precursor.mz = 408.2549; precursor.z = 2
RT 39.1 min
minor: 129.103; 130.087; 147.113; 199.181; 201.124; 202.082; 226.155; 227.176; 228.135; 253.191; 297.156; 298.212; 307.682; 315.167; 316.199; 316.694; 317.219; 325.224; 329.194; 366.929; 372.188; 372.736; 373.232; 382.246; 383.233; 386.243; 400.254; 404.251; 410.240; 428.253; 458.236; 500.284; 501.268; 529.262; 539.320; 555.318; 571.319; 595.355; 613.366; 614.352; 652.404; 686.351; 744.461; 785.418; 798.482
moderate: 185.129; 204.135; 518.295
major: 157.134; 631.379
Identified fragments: y1 +K = 147.113; y2 +G = 204.135; y3 +L = 317.219; y4 +S = 404.251; y5 +N = 518.295; y6 +L = 631.379; y7 +L = 744.461; y7(2+) = 372.736; b2 +AL = 185.129; b3 +L = 298.212; y1-18 = 129.103; y1-17 = 130.087; y4-18 = 386.243; y5-18 = 500.284; y5-17 = 501.268; y6-18 = 613.366; y6-17 = 614.352; y6-17(2+) = 307.682; a2 = 157.134; LL-28 internal = 199.181; SL internal = 201.124; NS internal = 202.082; LL internal = 227.176; LN internal = 228.135; LNS-18 internal = 297.156; LNS internal = 315.167; NSLG internal = 372.188; LLNS internal = 428.253
Peptide matches: {"ALLNSLGK": "99%"}
Mods: none
Molecular formula: C36H66N10O11
Calculated monoisotopic mass: 814.4913 Da
Error: +4.9 ppm
Bond coverage: 7 of 7
Protein match: Aldo-keto reductase family 1 member D1 (AKR1D1, P51857)
Taxon: Homo sapiens

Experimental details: The sample originates from Homo sapiens. Fragmentation mode: HCD.